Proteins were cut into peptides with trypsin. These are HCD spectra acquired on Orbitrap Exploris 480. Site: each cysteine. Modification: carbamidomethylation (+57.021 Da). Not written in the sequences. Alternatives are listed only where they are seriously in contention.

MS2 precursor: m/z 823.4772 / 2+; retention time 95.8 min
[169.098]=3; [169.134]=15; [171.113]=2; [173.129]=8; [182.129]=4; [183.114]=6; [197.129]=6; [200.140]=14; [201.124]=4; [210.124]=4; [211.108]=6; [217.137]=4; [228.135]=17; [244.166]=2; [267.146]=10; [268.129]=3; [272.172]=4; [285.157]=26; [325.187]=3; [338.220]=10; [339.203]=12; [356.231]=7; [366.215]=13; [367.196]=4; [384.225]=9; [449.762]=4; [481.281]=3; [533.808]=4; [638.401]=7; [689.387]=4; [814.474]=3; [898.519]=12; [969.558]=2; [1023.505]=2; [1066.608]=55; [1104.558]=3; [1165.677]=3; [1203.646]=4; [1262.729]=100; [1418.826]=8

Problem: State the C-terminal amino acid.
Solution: R, that is, arginine.

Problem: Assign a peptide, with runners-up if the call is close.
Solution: QVGVPVPAPYPVAVPR - 0.99

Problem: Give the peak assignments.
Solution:
1262.729	y12
1066.608	y10
285.157	b3
228.135	b2
169.134	internal VP-CO
200.140	a2
366.215	b4-H2O
898.519	y8
267.146	b3-H2O
384.225	b4
1418.826	y14
356.231	a4
638.401	y6
197.129	internal VP
211.108	b2-NH3
367.196	b4-NH3
449.762	y8++
533.808	y10++
272.172	y2
210.124	b2-H2O
169.098	internal PA
268.129	b3-NH3
1165.677	y11
481.281	b5
814.474	p-H2O++
969.558	y9
171.113	internal VA

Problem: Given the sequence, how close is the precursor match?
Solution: A theoretical m/z of 823.4749 puts the error at +2.8 ppm.

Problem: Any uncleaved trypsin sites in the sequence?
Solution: Zero missed sites.

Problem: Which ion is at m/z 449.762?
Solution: m/z 449.762 is y8++: the last 8 residues (PYPVAVPR), charge 2+.